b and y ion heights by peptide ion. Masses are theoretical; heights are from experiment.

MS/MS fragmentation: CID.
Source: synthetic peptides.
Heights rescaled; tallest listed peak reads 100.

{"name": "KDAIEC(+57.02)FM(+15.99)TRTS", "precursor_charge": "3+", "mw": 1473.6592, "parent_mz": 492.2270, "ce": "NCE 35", "MZ": [158.087, 182.103, 207.098, 232.627, 244.129, 279.150, 306.145, 315.166, 359.165, 363.199, 379.679, 428.250, 432.700, 459.694, 464.246, 506.217, 524.215, 556.741, 557.293, 580.757, 611.282, 616.276, 634.792, 673.789, 685.316, 717.324, 758.350, 864.392, 918.381, 1011.427, 1047.423, 1160.507], "rel": [1, 1, 7, 1, 7, 4, 10, 4, 16, 12, 20, 37, 22, 29, 100, 41, 26, 5, 27, 5, 55, 7, 58, 10, 75, 32, 14, 8, 1, 1, 1, 1], "ion": ["b3^2", "y3^2", "y2", "y4^2", "b2", "b5^2", "y5^2", "b3", "b6^2", "y3", "y6^2", "b4", "b7^2", "y7^2", "y4", "b8^2", "y8^2", "b9^2", "b5", "y9^2", "y5", "y10^2", "b10^2", "y11^2", "b11^2", "b6", "y6", "b7", "y7", "b8", "y8", "y9"]}

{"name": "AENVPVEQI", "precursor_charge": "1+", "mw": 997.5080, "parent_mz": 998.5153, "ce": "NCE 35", "MZ": [315.130, 389.203, 414.198, 488.271, 511.251, 585.324, 610.320, 684.393, 739.362, 798.436, 867.421, 927.478], "rel": [1, 2, 3, 1, 1, 100, 7, 5, 19, 4, 32, 1], "ion": ["b3", "y3", "b4", "y4", "b5", "y5", "b6", "y6", "b7", "y7", "b8", "y8"]}

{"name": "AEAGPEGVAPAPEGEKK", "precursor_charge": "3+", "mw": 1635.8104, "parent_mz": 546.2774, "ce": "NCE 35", "MZ": [201.087, 231.140, 272.124, 275.208, 329.146, 344.187, 379.706, 404.250, 426.198, 428.232, 461.272, 463.751, 513.285, 555.241, 590.314, 606.317, 612.262, 654.843, 683.354, 687.367, 711.331, 718.873, 758.404, 782.368, 783.394, 855.457, 879.421, 926.494, 950.458, 1025.563, 1047.510, 1082.584, 1176.553, 1308.679], "rel": [7, 1, 2, 1, 1, 1, 1, 1, 1, 2, 1, 2, 1, 1, 1, 1, 1, 13, 21, 1, 1, 100, 1, 1, 2, 1, 1, 1, 1, 1, 1, 1, 1, 1], "ion": ["b2", "y4^2", "b3", "y2", "b4", "y6^2", "y7^2", "y3", "b5", "y8^2", "y4", "y9^2", "y10^2", "b6", "y5", "y12^2", "b7", "y13^2", "y14^2", "y6", "b8", "y15^2", "y7", "b9", "y16^2", "y8", "b10", "y9", "b11", "y10", "b12", "y11", "b13", "y13"]}

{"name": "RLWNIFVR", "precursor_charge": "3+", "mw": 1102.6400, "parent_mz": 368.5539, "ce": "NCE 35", "MZ": [137.597, 175.119, 211.132, 228.640, 267.674, 270.192, 274.187, 285.661, 324.695, 342.203, 415.737, 417.735, 421.256, 456.272, 465.271, 474.277, 534.340, 570.315, 648.383, 683.399, 830.467], "rel": [1, 2, 10, 1, 3, 1, 21, 9, 1, 60, 10, 1, 100, 2, 1, 2, 5, 50, 1, 8, 1], "ion": ["y2^2", "y1", "y3^2", "b3^2", "y4^2", "b2", "y2", "b4^2", "y5^2", "b5^2", "b6^2", "y6^2", "y3", "b3", "b7^2", "y7^2", "y4", "b4", "y5", "b5", "b6"]}

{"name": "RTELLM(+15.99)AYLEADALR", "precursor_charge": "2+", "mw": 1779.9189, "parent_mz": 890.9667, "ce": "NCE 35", "MZ": [258.156, 288.203, 359.240, 387.199, 394.219, 416.223, 474.267, 475.751, 497.755, 500.283, 511.269, 545.304, 613.367, 618.818, 641.329, 654.337, 674.347, 747.369, 760.402, 787.431, 831.439, 950.494, 994.503, 1021.531, 1107.587, 1168.567, 1236.629, 1281.651, 1307.666, 1394.735, 1422.693, 1493.730, 1523.777, 1606.815, 1624.825], "rel": [3, 3, 100, 14, 1, 3, 7, 4, 1, 8, 2, 54, 9, 3, 2, 5, 3, 6, 15, 6, 10, 8, 11, 13, 11, 4, 32, 5, 8, 12, 83, 8, 2, 13, 6], "ion": ["b2", "y2", "y3", "b3", "y7^2", "b7^2", "y4", "y8^2", "b8^2", "b4", "y9^2", "y5", "b5", "b10^2", "y11^2", "b11^2", "y6", "b13^2", "b6", "y7", "b7", "y8", "b8", "y9", "b9", "y10", "b10", "y11", "b11", "y12", "b12", "b13", "y13", "b14", "y14"]}

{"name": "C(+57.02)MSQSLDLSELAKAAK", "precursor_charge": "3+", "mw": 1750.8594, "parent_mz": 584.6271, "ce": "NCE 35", "MZ": [209.145, 218.150, 289.187, 292.078, 301.205, 379.110, 409.243, 417.282, 465.785, 488.319, 507.169, 523.298, 579.840, 594.201, 601.403, 623.356, 687.385, 707.285, 730.446, 730.901, 732.347, 767.866, 796.422, 803.384, 817.478, 822.312, 930.562, 935.396, 1022.428, 1045.589, 1151.471, 1158.673, 1245.705], "rel": [1, 1, 1, 3, 2, 4, 5, 4, 34, 9, 5, 6, 2, 2, 6, 17, 9, 2, 8, 100, 13, 5, 4, 9, 4, 3, 7, 1, 2, 1, 1, 1, 1], "ion": ["y4^2", "y2", "y3", "b2", "y6^2", "b3", "y8^2", "y4", "y9^2", "y5", "b4", "y10^2", "y11^2", "b5", "y6", "y12^2", "y13^2", "b6", "y7", "y14^2", "b13^2", "b14^2", "y15^2", "b15^2", "y8", "b7", "y9", "b8", "b9", "y10", "b10", "y11", "y12"]}

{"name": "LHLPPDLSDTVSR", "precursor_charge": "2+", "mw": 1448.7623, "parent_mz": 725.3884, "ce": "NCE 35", "MZ": [251.150, 262.151, 337.187, 361.219, 364.234, 389.209, 437.245, 461.287, 462.267, 495.249, 543.775, 545.282, 558.340, 577.294, 594.817, 600.317, 638.333, 664.326, 668.846, 673.367, 777.410, 786.451, 873.483, 892.437, 988.510, 989.490, 1086.543, 1089.557, 1188.626, 1199.627, 1275.658], "rel": [19, 1, 1, 1, 47, 1, 1, 1, 3, 1, 22, 1, 1, 1, 1, 8, 1, 1, 4, 4, 4, 1, 1, 2, 2, 6, 100, 1, 1, 22, 1], "ion": ["b2", "y2", "b6^2", "y3", "b3", "y7^2", "b8^2", "b4", "y4", "y9^2", "y10^2", "b10^2", "b5", "y5", "b11^2", "y11^2", "b12^2", "y6", "y12^2", "b6", "y7", "b7", "b8", "y8", "b9", "y9", "y10", "b10", "b11", "y11", "b12"]}

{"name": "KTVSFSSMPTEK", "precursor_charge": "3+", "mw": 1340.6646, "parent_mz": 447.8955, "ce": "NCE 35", "MZ": [147.113, 165.113, 189.105, 230.150, 237.632, 276.155, 282.163, 303.152, 325.679, 329.218, 346.668, 369.195, 377.203, 390.184, 416.250, 434.715, 463.718, 474.256, 507.234, 556.768, 563.319, 598.287, 605.296, 607.292, 650.351, 692.328, 737.383, 779.360, 868.423, 1066.524], "rel": [10, 1, 3, 3, 28, 4, 2, 12, 13, 4, 15, 8, 10, 42, 24, 71, 4, 100, 5, 23, 28, 20, 20, 14, 14, 24, 9, 8, 6, 1], "ion": ["y1", "b3^2", "y3^2", "b2", "y4^2", "y2", "b5^2", "y5^2", "b6^2", "b3", "y6^2", "b7^2", "y3", "y7^2", "b4", "b8^2", "y8^2", "y4", "y9^2", "y10^2", "b5", "b11^2", "y5", "y11^2", "b6", "y6", "b7", "y7", "b8", "b10"]}

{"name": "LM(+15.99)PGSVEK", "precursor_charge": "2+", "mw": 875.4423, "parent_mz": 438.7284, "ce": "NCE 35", "MZ": [147.113, 261.127, 276.155, 308.669, 358.180, 375.224, 382.186, 415.201, 462.256, 502.233, 519.277, 601.301, 616.330, 730.344, 763.365], "rel": [1, 17, 1, 1, 1, 1, 2, 1, 1, 1, 1, 1, 100, 1, 1], "ion": ["y1", "b2", "y2", "y6^2", "b3", "y3", "y7^2", "b4", "y4", "b5", "y5", "b6", "y6", "b7", "y7"]}

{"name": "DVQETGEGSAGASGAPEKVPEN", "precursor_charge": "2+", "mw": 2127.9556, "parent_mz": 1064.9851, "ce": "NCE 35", "MZ": [343.161, 359.156, 458.225, 472.204, 549.775, 573.251, 578.286, 586.320, 630.273, 657.320, 715.362, 750.352, 759.316, 778.863, 812.415, 816.337, 829.387, 836.376, 883.452, 885.911, 893.908, 903.369, 934.437, 940.473, 957.937, 974.406, 998.958, 1007.472, 1027.505, 1031.428, 1098.543, 1102.465, 1155.564, 1189.497, 1226.601, 1246.518, 1313.633, 1317.555, 1370.655, 1414.608, 1499.697, 1543.651, 1556.719, 1657.766, 1671.746, 1770.814, 1786.809], "rel": [1, 35, 4, 1, 1, 2, 1, 4, 1, 1, 1, 1, 4, 1, 55, 1, 1, 1, 5, 10, 2, 2, 4, 8, 7, 3, 16, 5, 14, 3, 3, 7, 9, 5, 6, 2, 3, 38, 6, 1, 1, 4, 4, 2, 5, 100, 1], "ion": ["b3", "y3", "y4", "b4", "y11^2", "b5", "y12^2", "y5", "b6", "y14^2", "y6", "y16^2", "b7", "y17^2", "y7", "b8", "y18^2", "b18^2", "y8", "b19^2", "y19^2", "b9", "b20^2", "y9", "y20^2", "b10", "b21^2", "y21^2", "y10", "b11", "y11", "b12", "y12", "b13", "y13", "b14", "y14", "b15", "y15", "b16", "y16", "b17", "y17", "y18", "b18", "b19", "y19"]}

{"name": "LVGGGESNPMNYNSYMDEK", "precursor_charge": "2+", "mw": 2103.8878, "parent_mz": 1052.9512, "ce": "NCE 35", "MZ": [327.203, 384.224, 391.182, 513.267, 522.223, 582.237, 600.299, 685.286, 696.284, 714.342, 753.305, 772.318, 796.821, 811.394, 861.343, 886.361, 889.853, 918.364, 942.435, 946.875, 996.409, 1056.478, 1163.467, 1219.541, 1294.508, 1333.584, 1391.561, 1420.616, 1505.604, 1583.679, 1592.636, 1714.720, 1721.678, 1778.700, 1829.747, 1835.721, 1892.743, 1958.790, 1991.811], "rel": [1, 1, 5, 4, 9, 2, 3, 10, 8, 15, 1, 15, 1, 3, 1, 28, 3, 5, 7, 31, 4, 1, 21, 9, 4, 4, 100, 2, 15, 3, 13, 4, 1, 2, 7, 1, 2, 2, 1], "ion": ["b4", "b5", "y3", "b6", "y4", "y9^2", "b7", "y5", "y11^2", "b8", "y12^2", "y6", "y13^2", "b9", "y14^2", "y7", "y15^2", "y16^2", "b10", "y17^2", "y18^2", "b11", "y9", "b12", "y10", "b13", "y11", "b14", "y12", "b15", "y13", "b16", "y14", "y15", "b17", "y16", "y17", "b18", "y18"]}